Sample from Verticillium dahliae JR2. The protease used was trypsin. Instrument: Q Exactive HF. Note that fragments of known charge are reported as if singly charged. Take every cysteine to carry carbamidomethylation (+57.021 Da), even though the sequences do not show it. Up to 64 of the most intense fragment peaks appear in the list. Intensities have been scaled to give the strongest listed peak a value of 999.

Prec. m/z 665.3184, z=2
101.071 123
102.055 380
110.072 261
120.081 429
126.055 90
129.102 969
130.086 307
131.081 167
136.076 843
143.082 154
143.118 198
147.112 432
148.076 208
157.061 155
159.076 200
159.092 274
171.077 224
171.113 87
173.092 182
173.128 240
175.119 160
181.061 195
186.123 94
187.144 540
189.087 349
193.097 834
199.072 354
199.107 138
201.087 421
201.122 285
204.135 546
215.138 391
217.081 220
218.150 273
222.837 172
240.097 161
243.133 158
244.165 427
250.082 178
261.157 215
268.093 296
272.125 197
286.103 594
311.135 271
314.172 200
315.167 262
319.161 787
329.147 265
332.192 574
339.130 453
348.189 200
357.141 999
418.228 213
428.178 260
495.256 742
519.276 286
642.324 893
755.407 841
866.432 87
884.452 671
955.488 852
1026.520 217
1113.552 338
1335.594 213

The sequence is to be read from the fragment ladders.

The precursor at m/z 665.3184 with charge 2+ has a neutral mass of 1328.622 Da.

From the C-terminus, the y series, with water plus one proton (19.018) as its origin:
y1 147.112: +128.094 = K
y2 218.150: +71.038 = A
y3 332.192: +114.042 = N
y4 495.256: +163.064 = Y
y5 642.324: +147.068 = F
y6 755.407: +113.083 = L/I
y7 884.452: +129.045 = E
y8 955.488: +71.036 = A
y9 1026.520: +71.032 = A
y10 1113.552: +87.032 = S
Going from the last y ion to the whole peptide (MH+): 216.08 = a gap that could be D + T, or E + S

Combined: [216.08 Da]SAAELFYNAK. These steps give only the mass of each gap. Leu and Ile weigh the same, so both are written L.

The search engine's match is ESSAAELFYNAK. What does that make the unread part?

216.08: ES, 216.075 by calculation
Whole peptide: calculated 1328.625 Da, measured 1328.622.

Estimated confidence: high, 99%
Identified fragments: a1 102.055, imm F 120.081, y1-18 129.102, y1-17 130.086, internal SA-28 131.081, imm Y 136.076, internal AA 143.082, y1 147.112, internal SA 159.076, internal AE-28 173.092, a2 189.087, b2-18 199.072, internal AE 201.087, y2-17 201.122, internal EL-28 215.138, b2 217.081, y2 218.150, internal EL 243.133, internal AAE 272.125, b3-18 286.103, internal AEL 314.172, y3-17 315.167, y3 332.192, b4-18 357.141, b5-18 428.178, y4 495.256, y5 642.324, y6 755.407, y7-18 866.432, y7 884.452, y8 955.488, y9 1026.520, y10 1113.552